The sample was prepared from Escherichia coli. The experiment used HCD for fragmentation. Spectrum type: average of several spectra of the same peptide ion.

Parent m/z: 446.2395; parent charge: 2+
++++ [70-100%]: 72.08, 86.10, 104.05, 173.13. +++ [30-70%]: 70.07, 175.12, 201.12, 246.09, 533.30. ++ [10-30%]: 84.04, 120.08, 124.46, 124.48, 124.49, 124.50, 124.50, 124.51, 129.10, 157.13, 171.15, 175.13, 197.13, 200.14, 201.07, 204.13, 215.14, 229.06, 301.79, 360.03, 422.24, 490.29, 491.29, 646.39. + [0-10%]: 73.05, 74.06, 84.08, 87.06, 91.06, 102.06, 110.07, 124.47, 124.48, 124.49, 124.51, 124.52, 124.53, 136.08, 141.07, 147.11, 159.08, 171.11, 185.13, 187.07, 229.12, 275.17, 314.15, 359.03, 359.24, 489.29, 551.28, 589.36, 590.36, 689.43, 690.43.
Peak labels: 175.12: y1 +R; 359.24: y3 +AL; 533.30: y5 +SS; 646.39: y6 +I; 246.09: b2 +MN; 229.06: b2-NH3; 86.10: immonium L/I; 87.06: immonium N; 104.05: immonium M
Top candidate: MNISSALR
Assignment confidence: 99%
Modified residues: none; Calculated monoisotopic mass: 890.4644 Da; Intensity explained: 35%; Bonds covered: 4 of 7; Stretches of unproven order: M1-N2, A6-L7